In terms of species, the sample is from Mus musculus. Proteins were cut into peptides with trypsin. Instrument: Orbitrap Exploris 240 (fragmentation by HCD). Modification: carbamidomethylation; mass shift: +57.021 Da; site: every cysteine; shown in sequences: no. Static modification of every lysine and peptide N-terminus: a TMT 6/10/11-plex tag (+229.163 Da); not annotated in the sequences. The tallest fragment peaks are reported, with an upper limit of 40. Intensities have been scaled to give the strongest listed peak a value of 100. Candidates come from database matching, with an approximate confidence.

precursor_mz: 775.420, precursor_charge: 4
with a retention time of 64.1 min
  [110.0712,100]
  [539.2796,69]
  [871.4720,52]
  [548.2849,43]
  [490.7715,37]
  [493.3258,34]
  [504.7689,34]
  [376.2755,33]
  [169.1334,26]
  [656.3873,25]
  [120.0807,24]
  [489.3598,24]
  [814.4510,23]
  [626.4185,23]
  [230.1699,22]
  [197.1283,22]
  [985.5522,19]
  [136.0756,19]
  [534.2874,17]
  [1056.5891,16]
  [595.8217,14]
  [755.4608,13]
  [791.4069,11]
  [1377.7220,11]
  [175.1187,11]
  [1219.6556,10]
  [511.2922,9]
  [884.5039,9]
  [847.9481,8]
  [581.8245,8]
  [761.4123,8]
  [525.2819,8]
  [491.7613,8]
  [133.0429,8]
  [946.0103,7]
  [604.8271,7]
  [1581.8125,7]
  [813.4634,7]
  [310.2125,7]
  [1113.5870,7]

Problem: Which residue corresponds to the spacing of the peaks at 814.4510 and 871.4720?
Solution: The interval measures 57.0210 and matches glycine (G), residue mass 57.0215.

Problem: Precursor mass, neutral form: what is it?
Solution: That works out to 3097.651 Da: (m/z − 1.00728) × 4.

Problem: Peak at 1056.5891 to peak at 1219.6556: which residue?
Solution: The gap comes to 163.0665. The residue that fits is tyrosine (Y), residue mass 163.0633.

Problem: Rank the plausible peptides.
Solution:
1. IELNDGHSIPVLGFGTYATEEHLK (confidence 99%)

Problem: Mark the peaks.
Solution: 376.2755 (y(1)); 489.3598 (y(2)); 626.4185 (y(3)); 755.4608 (y(4)); 884.5039 (y(5)); 985.5522 (y(6)); 1056.5891 (y(7)); 1219.6556 (y(8)); 1377.7220 (y(10)); 1581.8125 (y(12)); 791.4069 (y(12)^2); 847.9481 (y(13)^2); 946.0103 (y(15)^2); 814.4510 (b(5)); 871.4720 (b(6)); 504.7689 (b(7)^2); 548.2849 (b(8)^2); 604.8271 (b(9)^2); 539.2796 (b(8)-H2O^2); 595.8217 (b(9)-H2O^2); 169.1334 (int PV-CO); 197.1283 (int PV); 310.2125 (int IPV); 110.0712 (imm H); 120.0807 (imm F); 136.0756 (imm Y); 230.1699 (intact tag)

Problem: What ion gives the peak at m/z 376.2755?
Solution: m/z 376.2755 is due to y(1), that is, the last residue (K), charge 1+.

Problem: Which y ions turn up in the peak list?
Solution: y1, y2, y3, y4, y5, y6, y7, y8, y10, y12, y13 and y15.

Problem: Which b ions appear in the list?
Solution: b5, b6, b7, b8 and b9.

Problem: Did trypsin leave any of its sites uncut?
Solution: No, none.